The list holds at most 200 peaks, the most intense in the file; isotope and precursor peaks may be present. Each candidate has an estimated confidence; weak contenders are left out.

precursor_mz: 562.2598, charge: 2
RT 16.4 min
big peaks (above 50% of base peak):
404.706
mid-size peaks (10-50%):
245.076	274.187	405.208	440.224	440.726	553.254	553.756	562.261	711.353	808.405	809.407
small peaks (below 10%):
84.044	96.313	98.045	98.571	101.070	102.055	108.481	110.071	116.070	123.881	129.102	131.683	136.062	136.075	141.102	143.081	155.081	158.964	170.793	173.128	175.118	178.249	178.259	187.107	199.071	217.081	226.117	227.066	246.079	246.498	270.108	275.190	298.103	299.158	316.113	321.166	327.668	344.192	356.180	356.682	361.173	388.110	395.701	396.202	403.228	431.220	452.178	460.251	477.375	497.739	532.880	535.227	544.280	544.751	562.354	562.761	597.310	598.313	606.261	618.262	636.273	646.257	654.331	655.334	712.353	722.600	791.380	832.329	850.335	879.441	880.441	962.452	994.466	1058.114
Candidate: EDAPGGHGEVR (99%)
Modified residues: none
Elemental formula: C45H70N16O18
Mass error: -0.3 ppm
Matched intensity: 90%
Bonds covered: 10 of 10
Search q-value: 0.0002
From protein: Acyl-CoA dehydrogenase family member 10 (ACAD10, Q6JQN1)
Measured neutral mass: 1122.505 Da
Peptide ends: one end was not made by the enzyme
Order not fixed by the main ion series: none
Fragment annotation: y1 (175.118); y2 (274.187); y3 (403.228); y4 (460.251); y5 (597.310); y5^2 (299.158); y6 (654.331); y6^2 (327.668); y7 (711.353); y7^2 (356.180); y8 (808.405); y8^2 (404.706); y9 (879.441); y9^2 (440.224); y10 (994.466); y10^2 (497.739); b2 (245.076); b3 (316.113); b9 (850.335); y8-NH3 (791.380); y8-H2O^2 (395.701); y9-H2O^2 (431.220); b2-H2O (227.066); b3-H2O (298.103); b5-H2O (452.178); b7-H2O (646.257); b9-H2O (832.329); a1 (102.055); a2 (217.081); p-H2O^2 (553.254); p^2 (562.261); PG internal (155.081); APG internal (226.117); PGGHGE internal (535.227); imm E-H2O (84.044); imm H (110.071); b2+i (246.079); y2+i (275.190); y7^2+i (356.682); y8-H2O^2+i (396.202); y8^2+i (405.208); y9^2+i (440.726); p-H2O^2+i (553.756); p^2+i (562.761); y5+i (598.313); y6+i (655.334); y7+i (712.353); y8+i (809.407); y9+i (880.441)

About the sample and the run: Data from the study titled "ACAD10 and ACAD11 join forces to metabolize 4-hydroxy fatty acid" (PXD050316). Organism of origin: Homo sapiens. HA/SBP-tagged ACAD10 affinity-purified from HepG2 lysate with anti-HA or streptavidin beads; S-Trap digestion with trypsin/LysC; nano-LC reversed-phase C18 gradient; Orbitrap Fusion Lumos DDA with HCD, Orbitrap MS1/MS2; Proteome Discoverer Sequest search. Sample details: material: cell lysate affinity pull-down; extract: anti-HA pull-down. Protease for the digest: trypsin. MS instrument: Orbitrap Fusion Lumos | fragmentation: HCD.